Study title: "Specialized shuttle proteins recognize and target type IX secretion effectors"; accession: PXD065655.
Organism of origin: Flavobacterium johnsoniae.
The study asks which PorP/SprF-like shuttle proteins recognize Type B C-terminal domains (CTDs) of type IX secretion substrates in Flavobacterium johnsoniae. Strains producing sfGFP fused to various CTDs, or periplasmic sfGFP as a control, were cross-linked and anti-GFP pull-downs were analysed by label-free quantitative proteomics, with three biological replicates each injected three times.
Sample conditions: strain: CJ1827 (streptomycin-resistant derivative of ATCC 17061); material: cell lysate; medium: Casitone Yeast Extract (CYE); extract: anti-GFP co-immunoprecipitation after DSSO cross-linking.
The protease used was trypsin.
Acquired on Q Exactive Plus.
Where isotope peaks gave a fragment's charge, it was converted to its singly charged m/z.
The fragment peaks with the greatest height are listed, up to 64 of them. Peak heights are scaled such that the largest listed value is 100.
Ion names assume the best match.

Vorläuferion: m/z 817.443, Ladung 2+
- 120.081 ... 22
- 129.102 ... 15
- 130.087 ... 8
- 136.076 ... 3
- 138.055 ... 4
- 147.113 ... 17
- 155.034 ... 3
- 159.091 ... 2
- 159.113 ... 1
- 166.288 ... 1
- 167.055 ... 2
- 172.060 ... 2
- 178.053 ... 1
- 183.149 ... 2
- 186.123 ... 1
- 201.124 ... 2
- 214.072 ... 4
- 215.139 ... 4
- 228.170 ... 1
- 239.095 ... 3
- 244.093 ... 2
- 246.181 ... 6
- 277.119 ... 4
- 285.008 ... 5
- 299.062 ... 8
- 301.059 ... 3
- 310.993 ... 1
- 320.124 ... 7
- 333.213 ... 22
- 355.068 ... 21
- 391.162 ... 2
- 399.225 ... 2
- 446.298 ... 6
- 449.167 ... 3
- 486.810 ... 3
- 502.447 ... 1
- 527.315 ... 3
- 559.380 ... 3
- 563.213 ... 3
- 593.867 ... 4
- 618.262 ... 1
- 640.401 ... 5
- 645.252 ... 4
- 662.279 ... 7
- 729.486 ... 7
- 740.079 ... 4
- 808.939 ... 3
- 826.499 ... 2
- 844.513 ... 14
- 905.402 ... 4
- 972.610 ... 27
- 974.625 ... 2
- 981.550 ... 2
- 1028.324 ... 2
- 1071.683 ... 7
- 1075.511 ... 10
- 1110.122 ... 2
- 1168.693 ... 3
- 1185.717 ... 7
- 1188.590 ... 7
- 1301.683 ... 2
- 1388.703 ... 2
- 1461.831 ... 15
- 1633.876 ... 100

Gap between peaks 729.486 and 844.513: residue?
The separation is 115.027, consistent with aspartate (D) at residue mass 115.027.

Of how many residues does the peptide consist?
Its length is 15 residues.

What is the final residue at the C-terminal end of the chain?
Lysine, K.

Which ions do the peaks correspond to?
147.113 y1, 246.181 y2, 333.213 y3, 446.298 y4, 559.380 y5, 729.486 y7, 844.513 y8, 972.610 y9, 486.810 y9++, 1071.683 y10, 1185.717 y11, 1461.831 y13, 320.124 b3, 449.167 b4, 563.213 b5, 662.279 b6, 905.402 b8, 1075.511 b10, 1188.590 b11, 1301.683 b12, 1388.703 b13, 129.102 y1-H2O, 130.087 y1-NH3, 228.170 y2-H2O, 826.499 y8-H2O, 1168.693 y11-NH3, 645.252 b6-NH3, 808.939 prec-NH3++, 1633.876 prec, 201.124 internal-IS, 244.093 internal-EN, 277.119 internal-FE, 391.162 internal-FEN, 399.225 internal-DGLL, 120.081 F immonium

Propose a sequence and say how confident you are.
GDFENVKDGLLISVK
P(correct): 0.99

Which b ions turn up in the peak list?
b3, b4, b5, b6, b8, b10, b11, b12 and b13.

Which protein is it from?
T9SS sorting signal type C domain-containing protein (SAMN05444388_1341, A0A1M5WDX0), residues 380 to 394.

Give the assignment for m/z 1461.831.
At m/z 1461.831: y13, corresponding to the last 13 residues (FENVKDGLLISVK), charge 1+.

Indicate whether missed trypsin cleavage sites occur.
The peptide has 1, after K7.